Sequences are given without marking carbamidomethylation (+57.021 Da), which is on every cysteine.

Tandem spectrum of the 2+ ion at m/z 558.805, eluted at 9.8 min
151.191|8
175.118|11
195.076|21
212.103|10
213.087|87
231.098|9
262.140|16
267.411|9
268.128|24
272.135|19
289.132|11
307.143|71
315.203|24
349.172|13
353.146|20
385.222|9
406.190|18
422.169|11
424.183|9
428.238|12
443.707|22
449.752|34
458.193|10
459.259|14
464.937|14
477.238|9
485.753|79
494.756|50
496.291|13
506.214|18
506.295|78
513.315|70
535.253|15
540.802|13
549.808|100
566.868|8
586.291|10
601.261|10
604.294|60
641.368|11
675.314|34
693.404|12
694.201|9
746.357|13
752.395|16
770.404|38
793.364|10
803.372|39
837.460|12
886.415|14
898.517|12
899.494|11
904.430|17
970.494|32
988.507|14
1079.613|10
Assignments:
y2+ +DK 262.140
y3+ +S 349.172
y4+ +G 406.190
y6+ +PT 604.294
b2+ +RD 272.135
b3+ +L 385.222
b4+ +K 513.315
b8++ 428.238
b9+ +D 970.494
b9++ 485.753
b4-NH3+ 496.291
b6-H2O+ 693.404
b8-H2O+ 837.460
b9-NH3++ 477.238
Best match: RDLKPTGSDK
Match confidence: 99%
Other possibilities: nothing close
Formula: C46H81N15O17 | Calculated mass: 1115.5935 Da | Protein: Bifunctional chorismate mutase/prephenate dehydratase (pheA, O67085) | Protein's organism: Aquifex aeolicus | Neutral mass: 1115.595 Da

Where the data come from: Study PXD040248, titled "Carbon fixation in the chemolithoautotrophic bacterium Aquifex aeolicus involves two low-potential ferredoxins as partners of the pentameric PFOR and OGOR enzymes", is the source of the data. The sample comes from Aquifex aeolicus. Recorded for this sample: strain: VF5; material: cells; medium: SME mineral medium with H2/CO2 and thiosulfate; time: late exponential phase; extract: soluble fraction. Peptides were produced with trypsin as the protease. The measurements used Q Exactive as the mass spectrometer and HCD for fragmentation.